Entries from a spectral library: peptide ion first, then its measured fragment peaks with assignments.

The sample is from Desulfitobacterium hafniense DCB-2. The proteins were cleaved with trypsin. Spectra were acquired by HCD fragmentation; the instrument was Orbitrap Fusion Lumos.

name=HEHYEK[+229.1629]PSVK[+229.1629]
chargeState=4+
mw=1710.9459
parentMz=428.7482
1. 102.0560 37 "imm E"
2. 110.0724 192 "imm H"
3. 136.0771 463 "imm Y"
4. 157.0987 44
5. 175.1207 221
6. 188.5918 117
7. 202.5894 41 "b3 2+"
8. 221.1054 52
9. 230.1724 843 "cleaved tag"
10. 239.1162 73 "a2"
11. 249.1006 95 "b2-H2O"
12. 254.1636 38
13. 255.1476 106
14. 267.1114 220 "b2"
15. 272.1743 999
16. 313.2469 45
17. 330.2372 41
18. 330.2735 40
19. 334.6464 34
20. 348.6437 57 "b5 2+"
21. 358.2322 150
22. 359.0319 75
23. 368.1501 71
24. 376.2795 326 "y1"
25. 386.1607 465 "b3-H2O"
26. 386.2638 42
27. 404.1714 157 "b3"
28. 458.1711 53
29. 471.3173 65
30. 475.3488 140 "y2"
31. 487.3126 75
32. 508.8520 73 "y5 2+"
33. 514.3599 67
34. 527.2745 46 "b6 2+"
35. 562.3814 267 "y3"
36. 586.3450 861
37. 650.3768 37 "internal-YEK[+229.1629]"
38. 659.4347 173 "y4"
39. 699.3841 36
40. 700.3826 40
Conf.: confident

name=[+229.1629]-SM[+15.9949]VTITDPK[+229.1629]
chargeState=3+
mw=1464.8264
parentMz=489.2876
1. 171.0779 28
2. 173.1511 29
3. 175.1204 28
4. 178.2507 33
5. 187.1457 69 "internal-TI-CO"
6. 215.1409 29 "internal-TI"
7. 217.0837 31 "internal-TD"
8. 230.1721 327 "cleaved tag"
9. 232.6246 36
10. 236.1623 71
11. 237.1701 186 "y2 2+"
12. 268.1617 47
13. 291.6789 66
14. 300.6843 106
15. 317.2053 161 "b1"
16. 323.6784 126
17. 332.6838 149
18. 372.2479 30
19. 376.2794 425 "y1"
20. 390.2589 34
21. 400.2436 85 "b2-CH4SO"
22. 418.2543 212
23. 446.2495 157
24. 461.2967 75
25. 464.2422 310 "b2"
26. 471.3177 38
27. 473.3333 999 "y2"
28. 499.3129 84 "b3-CH4SO"
29. 535.3167 85 "a3"
30. 556.3348 32
31. 563.3119 163 "b3"
32. 582.3506 75
33. 588.3609 50 "y3"
34. 600.3613 120 "b4-CH4SO"
35. 620.3333 40
36. 646.3494 127 "b4-H2O"
37. 664.3597 239 "b4"
38. 689.4094 57 "y4"
39. 777.4453 32 "b5"
40. 929.5218 28 "b7-CH4SO"
Conf.: confident

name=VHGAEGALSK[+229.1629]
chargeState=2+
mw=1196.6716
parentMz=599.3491
1. 110.0724 594 "imm H"
2. 116.0718 37
3. 164.1198 137
4. 166.0627 566
5. 167.0944 49 "internal-HG-CO"
6. 178.2492 69
7. 178.2560 74
8. 195.0895 277 "internal-HG"
9. 209.1416 320 "a2"
10. 220.1101 432
11. 230.1723 304 "cleaved tag"
12. 237.1368 974 "b2"
13. 248.1166 90
14. 258.1107 50 "internal-GAE"
15. 266.1272 115 "internal-HGA"
16. 276.1485 31 "b3-H2O"
17. 294.1226 37
18. 294.1588 387 "b3"
19. 337.2018 29 "a4"
20. 365.1966 88 "b4"
21. 376.2793 239 "y1"
22. 386.1701 33
23. 395.1711 99 "internal-HGAE"
24. 459.2033 34
25. 463.3119 477 "y2"
26. 494.2407 54 "b5"
27. 523.2308 51
28. 540.8091 60 "y9-H2O 2+"
29. 549.8138 329 "y9 2+"
30. 576.3970 307 "y3"
31. 581.8297 125
32. 594.3040 28 "a7"
33. 622.2993 60 "b7"
34. 647.4348 157 "y4"
35. 704.4565 464 "y5"
36. 815.4881 56 "y6-H2O"
37. 833.4996 314 "y6"
38. 904.5377 275 "y7"
39. 943.5477 69 "y8-H2O"
40. 961.5584 999 "y8"
Conf.: confident

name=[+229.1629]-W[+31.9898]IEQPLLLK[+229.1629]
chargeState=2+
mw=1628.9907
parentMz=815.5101
1. 120.0819 108
2. 173.1509 88
3. 176.1612 63
4. 178.2506 999
5. 178.2572 230
6. 183.1508 100 "internal-PL-CO"
7. 188.1610 146
8. 211.1458 145 "internal-PL"
9. 230.1721 990 "cleaved tag"
10. 247.1989 348
11. 324.2312 171 "internal-PLL"
12. 343.2582 111
13. 376.2793 543 "y1"
14. 409.7194 62
15. 420.2486 368 "a1"
16. 448.2439 734 "b1"
17. 487.3121 94
18. 489.3643 361 "y2"
19. 518.0822 62
20. 533.3340 295 "a2"
21. 561.3286 244 "b2"
22. 602.4486 288 "y3"
23. 662.3784 154 "a3"
24. 690.3723 699 "b3"
25. 707.3990 214
26. 715.5347 86 "y4"
27. 790.4365 217 "a4"
28. 806.9965 66 "precursor-NH3 2+"
29. 812.5880 519 "y5"
30. 818.4317 887 "b4"
31. 915.4844 100 "b5"
32. 923.6196 78 "y6-NH3"
33. 940.6495 76 "y6"
34. 1028.5699 331 "b6"
35. 1069.6949 95 "y7"
36. 1141.6565 203 "b7"
37. 1182.7760 100 "y8"
38. 1471.8894 82
39. 1472.8810 89
40. 1622.2478 73
Conf.: fairly confident